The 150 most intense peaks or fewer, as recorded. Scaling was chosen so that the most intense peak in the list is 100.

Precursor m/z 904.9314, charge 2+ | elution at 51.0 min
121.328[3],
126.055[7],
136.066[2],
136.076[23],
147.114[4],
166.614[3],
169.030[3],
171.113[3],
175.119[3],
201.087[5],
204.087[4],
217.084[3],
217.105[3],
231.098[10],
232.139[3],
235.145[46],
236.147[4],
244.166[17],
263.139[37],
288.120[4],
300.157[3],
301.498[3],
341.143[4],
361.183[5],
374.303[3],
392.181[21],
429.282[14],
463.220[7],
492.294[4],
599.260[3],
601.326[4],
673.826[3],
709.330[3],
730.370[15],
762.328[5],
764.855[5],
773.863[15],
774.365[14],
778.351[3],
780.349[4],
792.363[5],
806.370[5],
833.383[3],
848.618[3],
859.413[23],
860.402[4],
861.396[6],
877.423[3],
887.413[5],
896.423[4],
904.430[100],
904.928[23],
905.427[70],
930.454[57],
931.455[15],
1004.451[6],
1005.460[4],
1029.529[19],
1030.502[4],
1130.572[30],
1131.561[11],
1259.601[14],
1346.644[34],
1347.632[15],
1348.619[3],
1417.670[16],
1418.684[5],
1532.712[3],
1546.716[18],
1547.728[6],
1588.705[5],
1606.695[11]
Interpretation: YVEASETVAEEGDK(+57.02)PK 90%
Modified residues: carbamidomethylation on K14 | Precursor mass error: +0.4 ppm | Explained intensity: 62% | From protein: Peptidyl-prolyl cis-trans isomerase D (PPID, E1BXG9)
Fragment assignments: 930.454 y8; 235.145 a2; 263.139 b2; 1346.644 y12; 1130.572 y10; 904.928 precursor²⁺; 136.076 immonium Y; 859.413 y7; 392.181 b3; 1029.529 y9; 1546.716 y14; 244.166 y2; 1417.670 y13; 931.455 y8+i; 773.863 y14²⁺; 730.370 y6; 429.282 y3; 1259.601 y11; 774.365 y14²⁺+i; 231.098 internal-ET; 463.220 b4; 1547.728 y14+i; 861.396 b8-H2O; 201.087 internal-EA; 762.328 b7-H2O; 1418.684 y13+i; 764.855 y14-H2O²⁺; 896.423 precursor-NH3²⁺; 288.120 internal-EAS; 780.349 b7; 601.326 y5; 236.147 a2+i; 147.114 y1; 673.826 y12²⁺; 300.157 internal-VEA; 171.113 internal-VA

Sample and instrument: Automated in-StageTip (PreOmics iST) lysis, reduction and alkylation at 95 °C, trypsin/LysC digestion; eukaryotic peptides fractionated into 8 high-pH reversed-phase fractions; nanoLC on uPAC micropillar columns, label-free DDA on Q Exactive HF-X. Recorded for this sample: organism: Gallus gallus; fraction: high-pH fraction 7. Digestion of the proteins employed trypsin. Ions fragmented via HCD.